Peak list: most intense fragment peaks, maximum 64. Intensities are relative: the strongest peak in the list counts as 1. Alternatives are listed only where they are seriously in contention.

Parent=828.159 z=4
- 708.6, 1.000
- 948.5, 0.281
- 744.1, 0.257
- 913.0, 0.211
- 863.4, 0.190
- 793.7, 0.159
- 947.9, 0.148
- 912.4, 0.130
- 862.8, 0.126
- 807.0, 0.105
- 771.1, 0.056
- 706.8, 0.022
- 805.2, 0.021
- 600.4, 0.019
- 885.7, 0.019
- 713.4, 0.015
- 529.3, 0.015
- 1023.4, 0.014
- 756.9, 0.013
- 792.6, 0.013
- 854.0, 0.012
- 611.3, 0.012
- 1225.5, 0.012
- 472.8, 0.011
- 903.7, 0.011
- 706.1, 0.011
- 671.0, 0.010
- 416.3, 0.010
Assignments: 744.1 (y(12)++), 793.7 (y(13)++), 706.8 (b(13)++), 771.1 (b(14)++), 862.8 (b(16)++), 912.4 (b(17)++), 947.9 (b(18)++), 708.6 (y(11)++ or b(6))
Leading candidate: [Acetyl]-VSRPEPEGEAMDAELAVAPPGC[Carbamidomethyl]SHLGSFK[TMT6plex]
Estimated confidence: fairly high, 90%
Chemical formula: C140[13C]4H226N37[15N]O47S2
Theoretical neutral mass: 3308.6009 Da
Intensity explained: 65%
Backbone bonds with an ion: 5 of 28
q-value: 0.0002
Source protein: Ubiquitin carboxyl-terminal hydrolase 22 (USP22, Q9UPT9)
Protein positions: 2-30
Species: Homo sapiens
Measured neutral mass: 3308.607 Da
Order not fixed by the main ion series: V1-A13, L15-A16, P19-K29

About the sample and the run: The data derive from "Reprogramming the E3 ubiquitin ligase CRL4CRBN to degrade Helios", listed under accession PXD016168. The sample derives from Homo sapiens. Experimental condition: run type: fraction series; strain: Jurkat; material: cells; health: T-cell acute lymphoblastic leukemia cell line; time: 4 hours; tmt channels: vehicle (DMSO) x3, ALV1 1 µM, ALV2 1 µM; fraction: 5. Digestion: trypsin. Instrument: Orbitrap Fusion Lumos, CID. Fragment masses are of low resolution, good to about 0.5 m/z.